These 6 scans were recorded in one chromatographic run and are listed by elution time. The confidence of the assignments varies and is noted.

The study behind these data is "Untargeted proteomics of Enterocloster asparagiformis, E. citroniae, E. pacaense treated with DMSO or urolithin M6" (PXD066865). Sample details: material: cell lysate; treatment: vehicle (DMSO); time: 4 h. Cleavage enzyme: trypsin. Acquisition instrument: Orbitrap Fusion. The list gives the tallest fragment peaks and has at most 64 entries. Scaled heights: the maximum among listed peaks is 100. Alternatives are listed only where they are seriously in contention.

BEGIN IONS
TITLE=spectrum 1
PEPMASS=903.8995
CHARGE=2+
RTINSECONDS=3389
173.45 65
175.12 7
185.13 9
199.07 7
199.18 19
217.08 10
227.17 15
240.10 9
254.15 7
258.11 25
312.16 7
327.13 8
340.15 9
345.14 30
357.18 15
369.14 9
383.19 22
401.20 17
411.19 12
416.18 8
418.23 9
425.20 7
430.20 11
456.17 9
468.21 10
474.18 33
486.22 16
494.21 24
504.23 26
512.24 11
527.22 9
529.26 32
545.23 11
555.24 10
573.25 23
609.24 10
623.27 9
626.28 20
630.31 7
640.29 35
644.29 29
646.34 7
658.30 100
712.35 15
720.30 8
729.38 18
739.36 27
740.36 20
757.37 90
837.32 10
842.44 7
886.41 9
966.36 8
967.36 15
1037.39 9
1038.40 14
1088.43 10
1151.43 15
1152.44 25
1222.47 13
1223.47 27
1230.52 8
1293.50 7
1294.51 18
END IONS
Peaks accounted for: 175.12 is y1; 494.21 is y4; 609.24 is y5; 837.32 is y7; 966.36 is y8; 1037.39 is y9; 1151.43 is y10; 1222.47 is y11; 1293.50 is y12; 227.17 is b2; 430.20 is y4-CH4SO; 199.18 is a2
Peptide: LLESAAANAENNN[Deamidated]GM[Oxidation]DR
Estimated confidence: 85%
Not ruled out: none of these, 15%
Theoretical neutral mass: 1805.7850 Da | Precursor neutral mass: 1805.784 Da

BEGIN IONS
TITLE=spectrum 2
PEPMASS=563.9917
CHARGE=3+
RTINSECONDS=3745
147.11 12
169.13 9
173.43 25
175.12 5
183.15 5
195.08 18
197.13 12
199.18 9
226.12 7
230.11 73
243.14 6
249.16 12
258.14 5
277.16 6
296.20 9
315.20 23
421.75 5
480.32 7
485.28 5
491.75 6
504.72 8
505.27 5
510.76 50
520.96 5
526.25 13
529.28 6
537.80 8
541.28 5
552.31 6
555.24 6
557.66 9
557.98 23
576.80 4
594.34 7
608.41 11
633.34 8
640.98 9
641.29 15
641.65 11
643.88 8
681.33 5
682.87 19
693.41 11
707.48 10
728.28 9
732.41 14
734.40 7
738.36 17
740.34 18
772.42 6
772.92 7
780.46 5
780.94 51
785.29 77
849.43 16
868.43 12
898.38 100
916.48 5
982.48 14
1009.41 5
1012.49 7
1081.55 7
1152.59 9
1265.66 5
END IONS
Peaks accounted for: 147.11 is y1; 526.25 is y4; 740.34 is y6; 868.43 is y7; 982.48 is y8; 491.75 is y8²⁺; 1081.55 is y9; 541.28 is y9²⁺; 1152.59 is y10; 576.80 is y10²⁺; 1265.66 is y11; 633.34 is y11²⁺; 682.87 is y12²⁺; 732.41 is y13²⁺; 780.94 is y14²⁺; 520.96 is y14³⁺; 608.41 is b6; 707.48 is b7; 258.14 is y2-H2O; 772.42 is y14-NH3²⁺; 296.20 is b6-NH3²⁺; 557.66 is p-H2O³⁺; 557.98 is p-NH3³⁺; 480.32 is int(PVVLA); 772.92 is y14-NH3²⁺ M+1
Peptide: KPVVLAVNKVDSYEK isolated at M+1
Estimated confidence: 99%
Not ruled out: none
Theoretical neutral mass: 1687.9509 Da | Precursor neutral mass: 1688.953 Da (M+1 peak)

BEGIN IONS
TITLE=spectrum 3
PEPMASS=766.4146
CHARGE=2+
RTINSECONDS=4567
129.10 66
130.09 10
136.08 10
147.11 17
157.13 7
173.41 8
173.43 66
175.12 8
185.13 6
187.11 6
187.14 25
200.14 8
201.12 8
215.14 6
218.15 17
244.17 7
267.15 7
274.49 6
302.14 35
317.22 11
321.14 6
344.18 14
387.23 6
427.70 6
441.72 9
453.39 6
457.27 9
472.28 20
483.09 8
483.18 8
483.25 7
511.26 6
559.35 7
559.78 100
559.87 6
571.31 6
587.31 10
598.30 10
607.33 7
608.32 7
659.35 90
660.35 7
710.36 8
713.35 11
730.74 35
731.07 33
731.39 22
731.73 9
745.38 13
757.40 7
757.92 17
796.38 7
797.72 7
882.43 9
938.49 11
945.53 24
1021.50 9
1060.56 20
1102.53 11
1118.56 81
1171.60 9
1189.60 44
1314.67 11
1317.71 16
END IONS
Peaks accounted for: 147.11 is y1; 218.15 is y2; 317.22 is y3; 559.35 is y5; 945.53 is y9; 1060.56 is y10; 1189.60 is y11; 1317.71 is y12; 659.35 is y12²⁺; 215.14 is b2; 472.28 is b4; 587.31 is b5; 745.38 is b7; 1102.53 is b10; 608.32 is b11²⁺; 1314.67 is b12; 129.10 is y1-H2O; 130.09 is y1-NH3; 200.14 is y2-H2O; 201.12 is y2-NH3; 1171.60 is y11-H2O; 187.14 is a2; 757.40 is p-H2O²⁺; 757.92 is p-NH3²⁺
Peptide: TLKEN[Deamidated]GTLDEIVAK
Estimated confidence: 99%
Not ruled out: none
Theoretical neutral mass: 1530.8141 Da | Precursor neutral mass: 1530.815 Da

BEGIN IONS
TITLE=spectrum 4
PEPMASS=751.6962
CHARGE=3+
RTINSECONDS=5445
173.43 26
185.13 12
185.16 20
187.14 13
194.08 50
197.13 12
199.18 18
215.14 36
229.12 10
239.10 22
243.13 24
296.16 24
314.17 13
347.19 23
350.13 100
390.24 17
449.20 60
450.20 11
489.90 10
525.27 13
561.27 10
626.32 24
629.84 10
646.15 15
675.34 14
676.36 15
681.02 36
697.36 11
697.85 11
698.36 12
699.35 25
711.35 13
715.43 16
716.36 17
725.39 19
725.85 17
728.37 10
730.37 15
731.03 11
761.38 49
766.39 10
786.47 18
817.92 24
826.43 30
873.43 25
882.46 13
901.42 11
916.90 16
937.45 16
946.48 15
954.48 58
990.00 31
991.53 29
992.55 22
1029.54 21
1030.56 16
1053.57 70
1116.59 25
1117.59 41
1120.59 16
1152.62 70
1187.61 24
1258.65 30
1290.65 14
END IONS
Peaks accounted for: 991.53 is y9; 1120.59 is y10; 761.38 is y13²⁺; 817.92 is y14²⁺; 946.48 is y16²⁺; 990.00 is y17²⁺; 873.43 is y15-NH3²⁺
Peptide: SGESEQITYHEPEGIVSYVK isolated at M+1
Estimated confidence: 60%
Not ruled out: none of these, 40%
Precursor neutral mass: 2252.067 Da (M+1 peak)

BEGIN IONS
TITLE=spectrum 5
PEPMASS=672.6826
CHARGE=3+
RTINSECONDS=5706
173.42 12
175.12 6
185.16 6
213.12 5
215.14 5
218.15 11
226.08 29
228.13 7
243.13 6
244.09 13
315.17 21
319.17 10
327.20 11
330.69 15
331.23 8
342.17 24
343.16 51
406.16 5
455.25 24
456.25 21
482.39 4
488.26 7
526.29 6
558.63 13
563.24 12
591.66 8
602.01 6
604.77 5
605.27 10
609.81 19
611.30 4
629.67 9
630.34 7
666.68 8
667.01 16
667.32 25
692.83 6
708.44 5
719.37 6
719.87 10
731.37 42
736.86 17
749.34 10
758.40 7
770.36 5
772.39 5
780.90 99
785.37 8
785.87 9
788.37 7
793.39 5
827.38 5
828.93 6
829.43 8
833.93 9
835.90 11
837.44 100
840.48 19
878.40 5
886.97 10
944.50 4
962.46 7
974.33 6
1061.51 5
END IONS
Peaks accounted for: 175.12 is y1; 837.44 is y15²⁺; 886.97 is y16²⁺; 944.50 is y17²⁺; 244.09 is b3; 343.16 is b4; 828.93 is y15-NH3²⁺; 226.08 is b3-H2O; 315.17 is a4; 666.68 is p-H2O³⁺; 667.01 is p-NH3³⁺; 829.43 is y15-NH3²⁺ M+1
Peptide: AGDVVVIRYEGPK[Acetyl]GGPGM[Oxidation]R
Estimated confidence: 30%
Not ruled out: none of these, 70%
Precursor neutral mass: 2015.026 Da

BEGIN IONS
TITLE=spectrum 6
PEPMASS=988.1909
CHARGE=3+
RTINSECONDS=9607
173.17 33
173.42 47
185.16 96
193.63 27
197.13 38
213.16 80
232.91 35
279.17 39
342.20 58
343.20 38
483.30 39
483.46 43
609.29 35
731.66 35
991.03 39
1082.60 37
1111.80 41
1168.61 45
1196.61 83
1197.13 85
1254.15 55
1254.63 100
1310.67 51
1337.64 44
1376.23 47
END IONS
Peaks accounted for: 1082.60 is y20²⁺; 1196.61 is y23²⁺; 1254.15 is y24²⁺; 1310.67 is y25²⁺; 213.16 is b2; 342.20 is b3; 185.16 is a2
Peptide: VLEIDGGNALVQLFESSTGINLDSSKVR isolated at M+1
Estimated confidence: 55%
Not ruled out: none of these, 45%
Precursor neutral mass: 2961.551 Da (M+1 peak)